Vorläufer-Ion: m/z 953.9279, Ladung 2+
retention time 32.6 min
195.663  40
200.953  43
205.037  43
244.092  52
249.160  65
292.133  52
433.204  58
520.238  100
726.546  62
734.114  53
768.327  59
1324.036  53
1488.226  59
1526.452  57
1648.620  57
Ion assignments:
- 433.204: y4
- 520.238: b4
- 249.160: a2
Proposed peptide: IYNEM[Oxidation]ATFSSAGVSGKND
Est. probability: 0.60
Alternative assignments: nothing close
Observed mass: 1905.841 Da

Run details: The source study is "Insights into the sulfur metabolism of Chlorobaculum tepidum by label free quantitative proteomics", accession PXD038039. Biological source: Chlorobaculum tepidum TLS. The sample: material: extracellular sulfur globules; time: 40 hours post incubation. Cleavage enzyme: trypsin. The fragmentation method was HCD.